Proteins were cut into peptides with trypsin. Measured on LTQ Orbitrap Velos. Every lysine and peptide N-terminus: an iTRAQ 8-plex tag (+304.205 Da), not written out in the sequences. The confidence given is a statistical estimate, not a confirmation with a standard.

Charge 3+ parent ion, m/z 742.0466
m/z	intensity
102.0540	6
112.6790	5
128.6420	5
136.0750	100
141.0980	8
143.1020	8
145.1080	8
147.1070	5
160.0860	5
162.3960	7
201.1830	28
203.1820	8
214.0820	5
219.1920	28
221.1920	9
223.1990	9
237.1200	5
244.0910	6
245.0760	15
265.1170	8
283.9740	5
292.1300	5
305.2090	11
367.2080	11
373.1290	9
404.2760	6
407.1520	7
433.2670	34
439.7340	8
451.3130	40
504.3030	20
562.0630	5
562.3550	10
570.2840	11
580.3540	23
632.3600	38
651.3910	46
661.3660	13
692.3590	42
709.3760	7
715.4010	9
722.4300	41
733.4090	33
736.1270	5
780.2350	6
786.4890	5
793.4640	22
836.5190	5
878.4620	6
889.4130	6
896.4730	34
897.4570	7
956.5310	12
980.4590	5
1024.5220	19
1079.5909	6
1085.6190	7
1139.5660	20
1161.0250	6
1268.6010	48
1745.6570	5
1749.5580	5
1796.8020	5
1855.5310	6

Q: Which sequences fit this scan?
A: QAQTYQDEYAAAEK
P(correct): 99%

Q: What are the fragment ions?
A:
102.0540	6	imm E
112.6790	5	unassigned
128.6420	5	unassigned
136.0750	100	imm Y
141.0980	8	unassigned
143.1020	8	unassigned
145.1080	8	unassigned
147.1070	5	unassigned
160.0860	5	unassigned
162.3960	7	unassigned
201.1830	28	unassigned
203.1820	8	unassigned
214.0820	5	unassigned
219.1920	28	unassigned
221.1920	9	unassigned
223.1990	9	unassigned
237.1200	5	TY-CO internal
244.0910	6	QD internal
245.0760	15	DE internal
265.1170	8	TY internal
283.9740	5	unassigned
292.1300	5	unassigned
305.2090	11	whole tag
367.2080	11	unassigned
373.1290	9	QDE internal
404.2760	6	unassigned
407.1520	7	YQD internal
433.2670	34	b1
439.7340	8	unassigned
451.3130	40	y1
504.3030	20	b2
562.0630	5	unassigned
562.3550	10	unassigned
570.2840	11	unassigned
580.3540	23	y2
632.3600	38	b3
651.3910	46	y3
661.3660	13	unassigned
692.3590	42	unassigned
709.3760	7	unassigned
715.4010	9	b4-H2O
722.4300	41	y4
733.4090	33	b4
736.1270	5	unassigned
780.2350	6	unassigned
786.4890	5	unassigned
793.4640	22	y5
836.5190	5	unassigned
878.4620	6	b5-H2O
889.4130	6	unassigned
896.4730	34	b5
897.4570	7	unassigned
956.5310	12	y6
980.4590	5	unassigned
1024.5220	19	b6
1079.5909	6	unassigned
1085.6190	7	unassigned
1139.5660	20	b7
1161.0250	6	unassigned
1268.6010	48	b8
1745.6570	5	unassigned
1749.5580	5	unassigned
1796.8020	5	unassigned
1855.5310	6	unassigned